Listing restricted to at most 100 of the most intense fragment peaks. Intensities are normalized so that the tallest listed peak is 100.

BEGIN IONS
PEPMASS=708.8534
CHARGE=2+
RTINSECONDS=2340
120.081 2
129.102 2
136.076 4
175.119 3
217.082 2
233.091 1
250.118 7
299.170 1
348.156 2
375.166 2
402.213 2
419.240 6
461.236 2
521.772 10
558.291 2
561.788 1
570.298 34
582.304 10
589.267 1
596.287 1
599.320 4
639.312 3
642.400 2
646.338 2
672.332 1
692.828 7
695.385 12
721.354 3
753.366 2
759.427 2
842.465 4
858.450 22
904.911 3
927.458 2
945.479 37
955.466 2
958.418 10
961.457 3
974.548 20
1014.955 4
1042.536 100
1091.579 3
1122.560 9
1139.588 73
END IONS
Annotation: 175.119 = y1, 419.240 = y3, 582.304 = y4, 695.385 = y5, 858.450 = y6, 945.479 = y7, 1042.536 = y8, 521.772 = y8^2, 1139.588 = y9, 570.298 = y9^2, 375.166 = b3, 402.213 = y3-NH3, 1122.560 = y9-NH3, 561.788 = y9-NH3^2, 250.118 = a2, 348.156 = internal-PSY, 461.236 = internal-PSYL, 558.291 = internal-PPSYL, 721.354 = internal-PPSYLY, 120.081 = imm(F), 136.076 = imm(Y)
Proposed peptide: NYPPSYLYPFR
Est. probability: 99%
Alternative assignments: -
PTMs: none
Formula: C70H93N15O17
Theoretical neutral mass: 1415.6874 Da
Error: +3.4 ppm
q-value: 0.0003

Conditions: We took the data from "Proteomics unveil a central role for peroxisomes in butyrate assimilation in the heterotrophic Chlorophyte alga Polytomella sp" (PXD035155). This one is from Polytomella sp. SAG 198.80. Conditions of this sample: strain: SAG 198.80; material: cells; medium: HBP medium with butyrate (1 gC/L); time: exponential growth phase. Proteins were proteolysed with trypsin. Spectra from Q Exactive HF.